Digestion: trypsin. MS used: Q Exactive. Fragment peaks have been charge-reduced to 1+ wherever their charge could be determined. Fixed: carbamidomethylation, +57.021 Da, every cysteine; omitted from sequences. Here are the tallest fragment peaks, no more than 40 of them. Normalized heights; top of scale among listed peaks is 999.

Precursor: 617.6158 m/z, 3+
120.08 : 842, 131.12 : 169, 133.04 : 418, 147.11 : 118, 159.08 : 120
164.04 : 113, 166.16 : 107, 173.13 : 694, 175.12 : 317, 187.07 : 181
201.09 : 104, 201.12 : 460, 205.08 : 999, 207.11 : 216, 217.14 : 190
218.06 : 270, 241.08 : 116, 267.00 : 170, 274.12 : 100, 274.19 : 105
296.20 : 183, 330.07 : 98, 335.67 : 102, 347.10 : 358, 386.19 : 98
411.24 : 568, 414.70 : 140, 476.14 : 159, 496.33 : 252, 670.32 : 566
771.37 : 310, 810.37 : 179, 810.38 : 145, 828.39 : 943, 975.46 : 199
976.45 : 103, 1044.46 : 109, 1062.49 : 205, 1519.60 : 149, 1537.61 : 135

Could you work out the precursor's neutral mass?
Taking the proton mass 1.00728 off the m/z and then multiplying by 3 gives 1849.826 Da.

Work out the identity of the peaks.
175.12 y1
274.19 y2
411.24 y3
670.32 y6
335.67 y6(2+)
771.37 y7
386.19 y7(2+)
828.39 y8
414.70 y8(2+)
975.46 y9
1062.49 y10
201.12 b2
810.38 y8-H2O
1519.60 y14-H2O
296.20 b3-H2O
173.13 a2
159.08 int GT
187.07 int GE
218.06 int CG
274.12 int IC
347.10 int CGE
476.14 int CGEE
120.08 F immonium
133.04 C(cam) immonium

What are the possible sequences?
#1 LSICGEESFGTGSDHVR (0.99)

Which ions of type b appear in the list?
b2.

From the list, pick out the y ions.
y1, y2, y3, y6, y7, y8, y9 and y10.

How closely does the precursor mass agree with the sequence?
Expected m/z 617.6161; deviation -0.5 ppm.

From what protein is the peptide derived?
phosphoglucomutase (alpha-D-glucose-1,6-bisphosphate-dependent) (DASC09_050740, A0AAV5QSN5, Saccharomycopsis crataegensis), residues 369 to 385.